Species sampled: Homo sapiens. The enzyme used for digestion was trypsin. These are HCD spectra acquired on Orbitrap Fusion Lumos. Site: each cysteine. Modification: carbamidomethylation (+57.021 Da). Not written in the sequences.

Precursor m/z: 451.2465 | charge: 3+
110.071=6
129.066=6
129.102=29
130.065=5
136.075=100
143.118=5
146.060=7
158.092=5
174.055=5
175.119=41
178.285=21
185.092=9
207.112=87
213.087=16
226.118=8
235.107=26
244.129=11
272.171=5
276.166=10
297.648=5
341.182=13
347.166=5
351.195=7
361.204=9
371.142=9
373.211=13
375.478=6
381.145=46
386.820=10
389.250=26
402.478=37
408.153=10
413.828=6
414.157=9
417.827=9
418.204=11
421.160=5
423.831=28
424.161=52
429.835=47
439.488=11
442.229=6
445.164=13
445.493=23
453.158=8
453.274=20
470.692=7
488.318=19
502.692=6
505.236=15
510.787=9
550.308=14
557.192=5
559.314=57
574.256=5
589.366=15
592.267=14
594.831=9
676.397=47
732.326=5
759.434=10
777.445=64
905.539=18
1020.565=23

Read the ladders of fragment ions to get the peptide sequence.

Given a precursor m/z of 451.2465 and a charge of 3+, the neutral mass equals 1350.718 Da.

y series read C-terminus first; origin at water plus a proton (19.018):
y1 175.119: +156.101 = R
y2 276.166: +101.047 = T
y3 389.250: +113.084 = L/I
y4 488.318: +99.068 = V
y5 589.366: +101.048 = T
y6 676.397: +87.031 = S
y7 777.445: +101.048 = T
y8 905.539: +128.094 = K
y9 1020.565: +115.026 = D
From the final y ion to the whole peptide (MH+): 331.16 = a stretch that the mass alone does not identify

Partial sequence: [331.16 Da]DKTSTVLTR. Mass does not tell L from I, so L stands for either.

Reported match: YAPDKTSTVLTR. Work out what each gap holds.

331.16 = YAP (calculated 331.153)
Whole peptide: calculated 1350.714 Da, measured 1350.718.

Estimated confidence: confident, 99%
Peak assignments: [(136.075, "immonium Y"), (207.112, "a2"), (777.445, "y7"), (559.314, "y10++"), (676.397, "y6"), (175.119, "y1"), (389.250, "y3"), (235.107, "b2"), (1020.565, "y9"), (453.274, "y8++"), (488.318, "y4"), (905.539, "y8"), (213.087, "int PD"), (589.366, "y5"), (550.308, "y10-H2O++"), (373.211, "y10+++"), (341.182, "int PDK"), (244.129, "int DK"), (759.434, "y7-H2O"), (276.166, "y2"), (510.787, "y9++"), (594.831, "y11++"), (185.092, "int PD-CO"), (442.229, "int PDKT"), (158.092, "y1-NH3")]